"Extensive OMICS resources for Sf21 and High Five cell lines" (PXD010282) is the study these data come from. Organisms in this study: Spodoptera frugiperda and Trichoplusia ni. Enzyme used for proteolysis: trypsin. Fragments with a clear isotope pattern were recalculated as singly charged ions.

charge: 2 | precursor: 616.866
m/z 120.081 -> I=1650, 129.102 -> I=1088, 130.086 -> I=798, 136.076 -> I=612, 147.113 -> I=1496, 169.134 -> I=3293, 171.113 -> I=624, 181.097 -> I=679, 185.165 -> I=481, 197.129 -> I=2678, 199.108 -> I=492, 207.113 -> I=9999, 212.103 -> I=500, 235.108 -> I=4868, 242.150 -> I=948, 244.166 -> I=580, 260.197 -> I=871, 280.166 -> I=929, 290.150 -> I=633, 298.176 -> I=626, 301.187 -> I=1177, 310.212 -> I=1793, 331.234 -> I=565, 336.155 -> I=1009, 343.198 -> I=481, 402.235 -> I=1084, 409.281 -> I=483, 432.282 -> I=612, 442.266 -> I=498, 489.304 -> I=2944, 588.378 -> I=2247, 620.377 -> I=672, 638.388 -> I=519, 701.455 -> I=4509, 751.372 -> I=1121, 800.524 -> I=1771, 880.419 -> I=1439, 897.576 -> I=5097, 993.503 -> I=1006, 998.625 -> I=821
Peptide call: SFTPVLVGTALK
Conf.: high
Modified residues: none
Chemical formula: C58H97N13O16
Monoisotopic mass: 1231.7176 Da
Bonds covered: 9 of 11
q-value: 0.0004
Neutral mass: 1231.717 Da
Stretches of unproven order: S1-F2, L6-V7
Ions assigned: 120.081 is immonium F, 129.102 is y_1-H2O, 130.086 is y_1-NH3, 147.113 is y_1, 169.134 is internal PV-CO, 171.113 is internal TP-CO, 181.097 is internal TP-H2O, 197.129 is internal PV, 199.108 is internal TP, 207.113 is a_2, 235.108 is b_2, 260.197 is y_2, 280.166 is internal TPV-H2O, 298.176 is internal TPV, 310.212 is internal PVL, 331.234 is y_3, 336.155 is b_3, 343.198 is internal GTAL, 409.281 is internal PVLV, 432.282 is y_4, 489.304 is y_5, 701.455 is y_7, 800.524 is y_8, 897.576 is y_9, 998.625 is y_10